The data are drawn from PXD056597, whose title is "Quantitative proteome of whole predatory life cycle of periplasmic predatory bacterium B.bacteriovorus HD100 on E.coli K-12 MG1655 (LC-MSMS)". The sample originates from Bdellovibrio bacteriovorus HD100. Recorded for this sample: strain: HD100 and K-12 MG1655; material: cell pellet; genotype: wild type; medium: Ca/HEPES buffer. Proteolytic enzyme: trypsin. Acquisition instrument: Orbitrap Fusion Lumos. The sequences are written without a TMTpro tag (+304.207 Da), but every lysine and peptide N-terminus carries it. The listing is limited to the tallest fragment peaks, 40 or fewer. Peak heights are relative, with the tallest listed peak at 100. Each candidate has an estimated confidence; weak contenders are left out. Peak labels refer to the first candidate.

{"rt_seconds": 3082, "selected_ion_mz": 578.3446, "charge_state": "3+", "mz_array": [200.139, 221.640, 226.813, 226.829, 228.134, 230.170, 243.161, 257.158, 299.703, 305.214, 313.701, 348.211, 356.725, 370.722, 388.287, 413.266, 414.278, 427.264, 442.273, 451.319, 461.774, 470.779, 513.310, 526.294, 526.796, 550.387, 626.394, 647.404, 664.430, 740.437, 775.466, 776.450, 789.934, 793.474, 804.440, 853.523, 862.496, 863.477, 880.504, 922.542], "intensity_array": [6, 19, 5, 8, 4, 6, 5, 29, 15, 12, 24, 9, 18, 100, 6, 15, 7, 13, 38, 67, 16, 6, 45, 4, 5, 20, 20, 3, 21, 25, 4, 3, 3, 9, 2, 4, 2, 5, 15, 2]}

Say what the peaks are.
mz,ion
451.319,y1
550.387,y2
664.430,y3
793.474,y4
880.504,y5
442.273,b1
221.640,b1(2+)
513.310,b2
257.158,b2(2+)
626.394,b3
313.701,b3(2+)
740.437,b4
370.722,b4(2+)
853.523,b5
427.264,b5(2+)
470.779,b6(2+)
647.404,y3-NH3
775.466,y4-H2O
776.450,y4-NH3
862.496,y5-H2O
863.477,y5-NH3
922.542,b6-H2O
461.774,b6-H2O(2+)
526.294,b7-H2O(2+)
414.278,a1
200.139,internal LN-CO
228.134,internal LN
305.214,whole tag
526.796,b7-H2O(2+) M+1

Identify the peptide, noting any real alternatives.
1. HALNISENVK: 99%

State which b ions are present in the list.
b1, b2, b3, b4, b5 and b6.

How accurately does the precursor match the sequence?
Compared with the calculated m/z (578.3449), the error amounts to -0.5 ppm.

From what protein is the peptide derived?
Uncharacterized protein (Bd0691, Q6MPZ7), residues 151 to 160.